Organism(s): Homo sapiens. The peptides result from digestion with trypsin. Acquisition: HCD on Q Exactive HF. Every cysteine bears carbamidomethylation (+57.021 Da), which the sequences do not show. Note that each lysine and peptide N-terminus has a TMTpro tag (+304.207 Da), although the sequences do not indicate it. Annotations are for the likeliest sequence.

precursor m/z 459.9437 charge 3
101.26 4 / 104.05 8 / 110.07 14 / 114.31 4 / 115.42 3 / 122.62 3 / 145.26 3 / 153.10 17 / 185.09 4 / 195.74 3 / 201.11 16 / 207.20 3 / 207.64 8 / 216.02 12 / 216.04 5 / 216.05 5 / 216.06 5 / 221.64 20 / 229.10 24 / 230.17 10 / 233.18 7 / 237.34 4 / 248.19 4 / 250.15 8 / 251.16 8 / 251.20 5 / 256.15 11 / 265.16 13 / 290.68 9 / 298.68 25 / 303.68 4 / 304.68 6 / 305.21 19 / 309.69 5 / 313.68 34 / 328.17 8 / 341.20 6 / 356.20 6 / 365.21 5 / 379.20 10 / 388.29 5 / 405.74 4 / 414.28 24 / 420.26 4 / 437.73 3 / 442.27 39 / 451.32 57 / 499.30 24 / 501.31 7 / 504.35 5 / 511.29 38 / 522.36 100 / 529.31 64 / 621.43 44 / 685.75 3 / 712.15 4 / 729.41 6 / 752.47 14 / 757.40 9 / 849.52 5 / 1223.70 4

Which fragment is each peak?
451.32 [y1]; 522.36 [y2]; 621.43 [y3]; 752.47 [y4]; 849.52 [y5]; 442.27 [b1]; 221.64 [b1++]; 529.31 [b2]; 265.16 [b2++]; 313.68 [b3++]; 757.40 [b4]; 379.20 [b4++]; 504.35 [y2-H2O]; 511.29 [b2-H2O]; 256.15 [b2-H2O++]; 304.68 [b3-H2O++]; 414.28 [a1]; 501.31 [a2]; 729.41 [a4]; 185.09 [internal-SP]; 201.11 [internal-PM-CO]; 229.10 [internal-PM]; 328.17 [internal-PMV]; 104.05 [immonium M]; 110.07 [immonium H]; 305.21 [tag ion]

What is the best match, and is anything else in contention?
HSPMVAK [high, 99%]

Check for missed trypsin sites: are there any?
Zero missed sites.

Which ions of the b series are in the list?
b1, b2, b3 and b4.